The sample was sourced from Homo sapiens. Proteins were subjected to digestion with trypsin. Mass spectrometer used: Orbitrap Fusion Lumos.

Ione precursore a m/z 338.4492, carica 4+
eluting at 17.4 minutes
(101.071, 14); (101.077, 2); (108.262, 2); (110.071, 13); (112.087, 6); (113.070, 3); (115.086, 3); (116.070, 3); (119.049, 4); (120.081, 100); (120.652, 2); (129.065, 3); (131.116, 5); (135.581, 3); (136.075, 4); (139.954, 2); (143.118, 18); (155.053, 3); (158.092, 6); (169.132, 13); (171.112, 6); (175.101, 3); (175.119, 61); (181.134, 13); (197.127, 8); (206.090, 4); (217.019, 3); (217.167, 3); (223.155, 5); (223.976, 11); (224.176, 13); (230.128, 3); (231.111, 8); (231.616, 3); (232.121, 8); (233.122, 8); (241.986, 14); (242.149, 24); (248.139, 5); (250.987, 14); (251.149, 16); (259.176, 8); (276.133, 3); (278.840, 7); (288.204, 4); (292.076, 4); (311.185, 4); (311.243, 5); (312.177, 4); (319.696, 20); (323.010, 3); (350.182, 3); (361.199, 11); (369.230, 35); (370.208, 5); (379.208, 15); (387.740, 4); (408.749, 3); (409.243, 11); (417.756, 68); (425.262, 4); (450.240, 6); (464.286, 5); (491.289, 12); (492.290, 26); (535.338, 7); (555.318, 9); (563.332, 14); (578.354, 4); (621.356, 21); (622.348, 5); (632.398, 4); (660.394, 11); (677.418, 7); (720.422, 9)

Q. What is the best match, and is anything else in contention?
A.
1) AGLQFPVGRIHR - very high, 99%

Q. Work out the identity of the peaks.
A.
101.071 a2
110.071 Imm-H
112.087 Imm-R-NH3
120.081 Imm-F
129.065 b2
143.118 internal GL-CO
158.092 y1-NH3
169.132 internal PV-CO
171.112 internal GL
175.119 y1
197.127 internal PV
223.155 internal IH-CO
242.149 b3
248.139 internal QF-CO
251.149 internal IH
276.133 internal QF
278.840 y7 3+
311.185 y5-NH3 2+
312.177 y2
319.696 y5 2+
369.230 y6 2+
370.208 b4
409.243 y7-NH3 2+
417.756 y7 2+
425.262 y3
491.289 y8 2+
555.318 y9 2+
621.356 y5-NH3
660.394 internal PVGRIH
720.422 y6-NH3